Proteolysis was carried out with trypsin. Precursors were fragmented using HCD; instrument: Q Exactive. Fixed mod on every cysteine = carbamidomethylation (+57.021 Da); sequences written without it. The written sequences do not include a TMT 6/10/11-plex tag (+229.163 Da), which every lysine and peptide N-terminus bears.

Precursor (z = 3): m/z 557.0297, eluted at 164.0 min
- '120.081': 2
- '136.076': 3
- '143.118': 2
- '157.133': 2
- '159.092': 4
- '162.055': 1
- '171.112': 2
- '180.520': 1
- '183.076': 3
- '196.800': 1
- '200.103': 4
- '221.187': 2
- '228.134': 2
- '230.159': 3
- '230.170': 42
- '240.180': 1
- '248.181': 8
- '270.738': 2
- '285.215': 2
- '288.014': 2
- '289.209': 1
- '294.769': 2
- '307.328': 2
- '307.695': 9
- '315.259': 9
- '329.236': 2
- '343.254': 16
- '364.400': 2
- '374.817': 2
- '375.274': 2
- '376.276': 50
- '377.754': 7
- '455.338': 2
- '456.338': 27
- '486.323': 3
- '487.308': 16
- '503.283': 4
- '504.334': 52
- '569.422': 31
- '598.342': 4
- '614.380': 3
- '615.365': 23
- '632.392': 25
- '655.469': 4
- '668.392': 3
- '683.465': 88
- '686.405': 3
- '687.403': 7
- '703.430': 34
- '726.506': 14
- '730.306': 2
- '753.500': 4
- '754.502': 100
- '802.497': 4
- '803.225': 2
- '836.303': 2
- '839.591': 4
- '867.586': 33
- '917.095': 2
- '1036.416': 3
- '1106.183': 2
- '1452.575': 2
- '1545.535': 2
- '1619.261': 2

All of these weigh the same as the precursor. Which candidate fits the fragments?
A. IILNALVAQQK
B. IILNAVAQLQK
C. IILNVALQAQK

A (IILNALVAQQK). In terms of matched b and y ions, the counts are 11 for A, 7 for B and 7 for C.

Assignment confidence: near certain, 99%
Fragment matches: int. VA-CO at 143.12, int. VA at 171.11, int. AQ at 200.10, int. LN at 228.13, cleaved tag at 230.17, a1 at 315.26, b1 at 343.25, y1 at 376.28, b2 at 456.34, y2-H2O at 486.32, y2-NH3 at 487.31, y2 at 504.33, b3 at 569.42, y3-H2O at 614.38, y3-NH3 at 615.37, y3 at 632.39, a4 at 655.47, b4 at 683.47, y4-NH3 at 686.41, y4 at 703.43, a5 at 726.51, b5 at 754.50, y5 at 802.50, a6 at 839.59, b6 at 867.59